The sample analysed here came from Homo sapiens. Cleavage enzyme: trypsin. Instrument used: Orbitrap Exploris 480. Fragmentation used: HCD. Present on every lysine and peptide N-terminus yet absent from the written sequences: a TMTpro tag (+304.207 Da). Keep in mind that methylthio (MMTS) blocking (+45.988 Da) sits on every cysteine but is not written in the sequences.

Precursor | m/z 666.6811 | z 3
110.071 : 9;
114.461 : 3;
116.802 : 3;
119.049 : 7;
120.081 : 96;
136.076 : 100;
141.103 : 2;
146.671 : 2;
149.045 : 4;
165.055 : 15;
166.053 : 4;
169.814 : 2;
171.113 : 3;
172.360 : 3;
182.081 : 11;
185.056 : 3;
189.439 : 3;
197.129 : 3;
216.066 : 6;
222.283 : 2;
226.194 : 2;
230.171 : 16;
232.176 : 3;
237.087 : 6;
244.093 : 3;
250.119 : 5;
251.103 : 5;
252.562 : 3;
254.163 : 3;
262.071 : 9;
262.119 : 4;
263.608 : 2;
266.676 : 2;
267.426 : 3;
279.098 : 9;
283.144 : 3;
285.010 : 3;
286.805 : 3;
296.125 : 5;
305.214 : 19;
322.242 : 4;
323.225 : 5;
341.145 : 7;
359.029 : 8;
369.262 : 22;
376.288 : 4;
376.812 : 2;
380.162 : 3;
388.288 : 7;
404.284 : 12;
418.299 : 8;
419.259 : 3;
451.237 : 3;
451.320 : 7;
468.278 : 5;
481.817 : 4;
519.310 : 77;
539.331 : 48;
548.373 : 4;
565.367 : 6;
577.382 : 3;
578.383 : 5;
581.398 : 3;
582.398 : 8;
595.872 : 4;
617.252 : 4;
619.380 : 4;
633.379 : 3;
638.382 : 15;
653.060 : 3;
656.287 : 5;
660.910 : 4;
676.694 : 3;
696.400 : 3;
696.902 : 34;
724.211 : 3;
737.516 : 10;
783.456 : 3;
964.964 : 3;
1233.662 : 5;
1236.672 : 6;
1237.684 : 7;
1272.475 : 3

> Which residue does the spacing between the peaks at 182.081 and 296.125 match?
Spacing 114.044 -> asparagine (N), residue mass 114.043.

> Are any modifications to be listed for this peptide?
None to report.

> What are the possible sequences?
KPGADLSDYFNY
Match confidence: 0.99

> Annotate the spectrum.
136.076 imm Y
120.081 imm F
539.331 b5++
696.902 b8++
369.262 b1++
305.214 cleaved tag
182.081 y1
737.516 b1
279.098 y2-NH3
341.145 int(PGAD)
296.125 y2
595.872 b6++
481.817 b4++
262.119 int(FN)
244.093 int(GAD)